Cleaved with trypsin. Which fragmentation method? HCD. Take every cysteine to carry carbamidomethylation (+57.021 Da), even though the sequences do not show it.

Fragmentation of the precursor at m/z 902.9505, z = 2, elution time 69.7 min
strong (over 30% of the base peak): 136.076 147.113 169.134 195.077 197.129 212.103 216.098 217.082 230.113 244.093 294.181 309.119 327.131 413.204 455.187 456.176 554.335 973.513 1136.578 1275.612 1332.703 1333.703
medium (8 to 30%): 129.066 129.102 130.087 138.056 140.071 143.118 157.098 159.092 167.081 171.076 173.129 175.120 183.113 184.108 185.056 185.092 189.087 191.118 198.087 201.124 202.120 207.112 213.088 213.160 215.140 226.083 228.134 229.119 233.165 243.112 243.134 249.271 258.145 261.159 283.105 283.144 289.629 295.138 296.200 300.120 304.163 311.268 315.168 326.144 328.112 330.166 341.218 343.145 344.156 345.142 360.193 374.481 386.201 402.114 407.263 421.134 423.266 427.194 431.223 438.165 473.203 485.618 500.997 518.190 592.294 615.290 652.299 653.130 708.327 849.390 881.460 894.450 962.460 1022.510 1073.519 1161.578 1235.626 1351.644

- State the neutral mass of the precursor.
  1803.886 Da, calculated as (m/z − 1.00728) × 2.

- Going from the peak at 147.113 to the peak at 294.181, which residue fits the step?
  The gap is 147.068, which matches phenylalanine (F), residue mass 147.068.

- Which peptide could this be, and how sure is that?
  QTNEPVYASNFFLFK
Match confidence: very strong, 99%

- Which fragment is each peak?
  y_11+ isotope	1333.703
y_9+	1136.578
y_11+	1332.703
b_4-H2O+	455.187
b_2+	230.113
b_2-H2O+	212.103
b_3-NH3+	327.131
y_2+	294.181
immonium Y	136.076
y_4+	554.335
y_8+	973.513
y_1+	147.113
b_4-NH3+	456.176
b_2-NH3+	213.088
y_1-H2O+	129.102
b_4+	473.203
b_3-H2O+	326.144
y_1-NH3+	130.087
y_3+	407.263
b_3+	344.156
PVY internal	360.193
a_2+	202.120
b_6-NH3+	652.299
TNE internal	345.142

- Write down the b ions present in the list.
  b2, b3 and b4.

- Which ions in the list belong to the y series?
  y1, y2, y3, y4, y8, y9 and y11.

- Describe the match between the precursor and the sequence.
  That is an error of +1.8 ppm, since the calculated m/z is 902.9489.